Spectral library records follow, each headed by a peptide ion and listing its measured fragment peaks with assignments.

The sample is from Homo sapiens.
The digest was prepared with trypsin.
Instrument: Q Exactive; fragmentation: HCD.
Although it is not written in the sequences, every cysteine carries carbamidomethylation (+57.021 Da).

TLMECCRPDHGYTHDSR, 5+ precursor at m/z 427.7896
147.1149 / 6
149.0464 / 6
167.0568 / 4
169.1354 / 7
175.1221 / 12 [y1]
187.1098 / 9
187.1467 / 36 [a2]
188.0767 / 4
197.1302 / 3 [b2-H2O]
214.0248 / 4
215.1420 / 5 [b2]
233.0971 / 7
257.6268 / 4 [y4 2+]
262.1534 / 25 [y2]
299.1601 / 18
302.6867 / 4
339.1757 / 3
341.0191 / 13
357.1748 / 4
359.0317 / 100
370.6975 / 11
371.1927 / 12
374.2057 / 4
377.1881 / 5 [y3]
408.2274 / 7
408.4806 / 7
413.2269 / 5
418.1986 / 5 [y7 2+]
418.7291 / 7
424.2325 / 9
424.4823 / 7
424.7151 / 5
443.6841 / 4
444.1845 / 4
468.2345 / 4
468.7454 / 6
469.2259 / 4
480.3024 / 7
486.7256 / 5 [y8 2+]
499.7871 / 4
500.2690 / 7
514.2540 / 4
529.2733 / 5
533.3022 / 4
534.7592 / 4
548.2360 / 3
554.2385 / 13 [y13 3+]
554.9142 / 4
557.3005 / 7
591.2476 / 9
591.9178 / 6
593.3113 / 9
597.2643 / 14
597.5888 / 6
599.3280 / 4
615.2941 / 5 [y5]
643.3260 / 5
689.2388 / 3
690.3688 / 5
700.2875 / 4
740.3729 / 4
751.3187 / 4
818.3187 / 4
835.3738 / 7 [y7]
Est. probability: 99%

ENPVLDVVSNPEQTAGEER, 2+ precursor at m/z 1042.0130
169.1353 / 15 [int PV-CO]
175.1205 / 8 [y1]
197.1301 / 12 [int PV]
212.1058 / 9 [int NP]
244.0959 / 18 [b2]
304.1645 / 10 [y2]
310.2157 / 6 [int PVL]
323.1405 / 8 [b3-H2O]
341.1505 / 11 [b3]
361.2488 / 5
383.2303 / 7
394.2146 / 9
412.2225 / 11 [a4]
422.2066 / 17 [b4-H2O]
423.1954 / 7 [b4-NH3]
425.2459 / 33 [int PVLD]
426.2429 / 5
440.2172 / 23 [b4]
490.2320 / 9 [y4]
496.3158 / 7
524.3153 / 10 [int PVLDV]
535.2913 / 7 [b5-H2O]
536.2794 / 8 [b5-NH3]
539.2880 / 5
551.3206 / 6
553.2987 / 11 [b5]
561.2689 / 7 [y5]
623.3690 / 5
642.4247 / 34
650.3191 / 14 [b6-H2O]
651.3141 / 7 [b6-NH3]
662.3218 / 11 [y6]
668.3352 / 13 [b6]
707.2989 / 8
749.3874 / 6 [b7-H2O]
750.3763 / 10 [b7-NH3]
765.4550 / 5
767.3989 / 22 [b7]
768.4142 / 5
790.3729 / 7 [y7]
843.3491 / 6
866.4810 / 12 [b8]
919.4158 / 6 [y8]
920.4621 / 9 [y17 2+]
934.4537 / 5
1016.4739 / 92 [y9]
1023.5009 / 10
1024.5448 / 9
1032.4961 / 6
1130.5275 / 39 [y10]
1131.4844 / 11
1182.5649 / 6
1200.5093 / 6 [y11-NH3]
1217.5562 / 100 [y11]
1218.5360 / 42
1219.5668 / 8
1316.6227 / 74 [y12]
1318.5880 / 6
1415.6604 / 28 [y13]
1416.6414 / 15
1513.6688 / 6 [y14-NH3]
1530.6903 / 52 [y14]
1532.6620 / 7
1643.7620 / 35 [y15]
Est. probability: 99%